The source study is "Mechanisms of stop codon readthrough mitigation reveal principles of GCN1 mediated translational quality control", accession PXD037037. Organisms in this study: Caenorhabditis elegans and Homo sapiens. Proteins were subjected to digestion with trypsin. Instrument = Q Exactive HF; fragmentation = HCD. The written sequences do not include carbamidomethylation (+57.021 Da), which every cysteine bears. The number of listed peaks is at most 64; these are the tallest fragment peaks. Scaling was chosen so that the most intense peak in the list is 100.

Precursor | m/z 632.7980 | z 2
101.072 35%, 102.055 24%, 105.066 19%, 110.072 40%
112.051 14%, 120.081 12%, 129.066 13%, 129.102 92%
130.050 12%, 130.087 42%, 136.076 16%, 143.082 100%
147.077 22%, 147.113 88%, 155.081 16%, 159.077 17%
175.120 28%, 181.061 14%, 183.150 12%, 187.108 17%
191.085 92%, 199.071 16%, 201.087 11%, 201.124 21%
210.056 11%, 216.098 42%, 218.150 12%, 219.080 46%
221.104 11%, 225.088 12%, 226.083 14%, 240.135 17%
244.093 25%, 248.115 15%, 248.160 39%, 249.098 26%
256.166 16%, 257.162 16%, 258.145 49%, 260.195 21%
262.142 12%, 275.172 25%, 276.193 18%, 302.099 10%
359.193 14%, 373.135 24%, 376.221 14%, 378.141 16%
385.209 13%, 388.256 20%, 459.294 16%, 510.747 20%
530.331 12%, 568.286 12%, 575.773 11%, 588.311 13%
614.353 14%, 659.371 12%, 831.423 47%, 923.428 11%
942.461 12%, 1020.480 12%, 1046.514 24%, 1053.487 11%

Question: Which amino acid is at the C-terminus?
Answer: Lysine (K).

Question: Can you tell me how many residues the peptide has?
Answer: The peptide is 12 residues long.

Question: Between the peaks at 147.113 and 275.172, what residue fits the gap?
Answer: The gap is 128.059, which matches glutamine (Q), residue mass 128.059.

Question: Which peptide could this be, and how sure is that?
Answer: SMSQGDEAALQK [0.99]

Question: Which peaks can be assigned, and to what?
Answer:
mz,ion
129.102,y1-H2O+
191.085,a2+
147.113,y1+
258.145,y2-NH3+
831.423,y8+
219.080,b2+
130.087,y1-NH3+
101.072,immonium Q
275.172,y2+
1046.514,y10+
102.055,immonium E
373.135,internal GDEA
388.256,y3+
459.294,y4+
256.166,internal AAL
257.162,y2-H2O+
385.209,internal EAAL
942.461,y9-NH3+
530.331,y5+
659.371,y6+
302.099,internal GDE

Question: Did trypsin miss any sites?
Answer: Zero missed sites.

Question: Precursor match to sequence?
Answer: Computed m/z 632.7955, giving +3.9 ppm error.

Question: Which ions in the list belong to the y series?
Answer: y1, y2, y3, y4, y5, y6, y8 and y10.

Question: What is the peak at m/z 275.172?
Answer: m/z 275.172 corresponds to y2+, i.e. the last 2 residues (QK), charge 1+.